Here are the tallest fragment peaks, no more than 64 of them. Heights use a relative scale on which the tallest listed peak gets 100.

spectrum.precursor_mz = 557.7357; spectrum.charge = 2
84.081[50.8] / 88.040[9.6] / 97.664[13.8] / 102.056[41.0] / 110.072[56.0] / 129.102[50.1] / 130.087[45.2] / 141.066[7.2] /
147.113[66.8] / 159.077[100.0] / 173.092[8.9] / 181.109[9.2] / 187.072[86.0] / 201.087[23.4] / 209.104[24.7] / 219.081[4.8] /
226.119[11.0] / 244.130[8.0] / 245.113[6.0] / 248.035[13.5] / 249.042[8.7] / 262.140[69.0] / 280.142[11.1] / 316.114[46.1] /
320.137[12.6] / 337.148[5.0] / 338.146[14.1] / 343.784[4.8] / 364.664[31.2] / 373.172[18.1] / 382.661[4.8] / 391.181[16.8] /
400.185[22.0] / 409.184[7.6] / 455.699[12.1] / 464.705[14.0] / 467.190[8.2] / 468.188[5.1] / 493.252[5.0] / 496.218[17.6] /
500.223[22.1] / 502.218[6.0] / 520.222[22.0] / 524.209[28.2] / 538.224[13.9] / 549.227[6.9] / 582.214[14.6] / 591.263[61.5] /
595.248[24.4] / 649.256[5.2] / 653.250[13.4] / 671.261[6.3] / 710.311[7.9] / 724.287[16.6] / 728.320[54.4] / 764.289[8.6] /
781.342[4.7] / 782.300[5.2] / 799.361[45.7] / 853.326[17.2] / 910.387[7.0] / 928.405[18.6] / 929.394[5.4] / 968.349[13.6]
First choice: DAEAHAEEDK
Estimated confidence: almost certain
Monoisotopic mass: 1113.4574 Da; Explained intensity: 89%; Cleavages seen: 9 of 9; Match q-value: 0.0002; Neutral mass: 1113.457 Da; Order not fixed by the main ion series: none
What each peak is:
ion	m/z
y1	147.113
y2	262.140
y3	391.181
y4	520.222
y5	591.263
y6	728.320
y6^2+	364.664
y7	799.361
y7^2+	400.185
y8	928.405
y8^2+	464.705
y9^2+	500.223
b2	187.072
b3	316.114
b5	524.209
b6	595.248
b7	724.287
b8	853.326
b9	968.349
y1-H2O	129.102
y1-NH3	130.087
y2-H2O	244.130
y2-NH3	245.113
y3-H2O	373.172
y4-H2O	502.218
y6-H2O	710.311
y7-H2O	781.342
y8-H2O	910.387
y8-H2O^2+	455.699
a1	88.040
a2	159.077
a5	496.218
prec-NH3^2+	549.227
int. AE-CO	173.092
int. AH-CO	181.109
int. AE	201.087
int. AH	209.104
int. AHA	280.142
int. EAH-H2O	320.137
int. EAH	338.146
int. AEAH	409.184
int. HAEE	467.190
imm. K-NH3	84.081
imm. E	102.056
imm. H	110.072

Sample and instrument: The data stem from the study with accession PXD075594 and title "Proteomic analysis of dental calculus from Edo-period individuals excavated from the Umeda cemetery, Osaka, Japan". The sample: organism: Homo sapiens; material: dental calculus (archaeological). Proteolytic enzyme: trypsin. Instrument: Q Exactive Plus, HCD.